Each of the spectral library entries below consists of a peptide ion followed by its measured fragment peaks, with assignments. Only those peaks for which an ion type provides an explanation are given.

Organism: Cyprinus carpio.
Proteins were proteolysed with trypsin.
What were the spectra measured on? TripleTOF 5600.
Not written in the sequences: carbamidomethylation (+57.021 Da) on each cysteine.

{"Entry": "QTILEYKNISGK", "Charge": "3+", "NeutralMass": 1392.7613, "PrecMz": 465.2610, "mz": [129.102, 130.087, 147.111, 291.168, 292.162, 386.235, 404.247, 405.235, 438.269, 459.258, 460.743, 518.292, 567.315, 633.362, 646.381, 730.370, 809.450, 858.483, 920.493, 938.488], "intensity": [100, 23, 29, 41, 46, 23, 35, 29, 47, 47, 35, 65, 76, 35, 35, 46, 49, 23, 29, 35], "ann": ["y1-H2O", "y1-NH3", "y1", "y3", "internal YK", "y4-H2O", "y4", "y7++", "b4-H2O", "precursor-H2O+++", "y8-H2O++", "y5", "b5-H2O", "y11++", "y6", "b6-H2O", "y7", "b7-H2O", "y8-H2O", "y8"]}
Estimated probability: 99%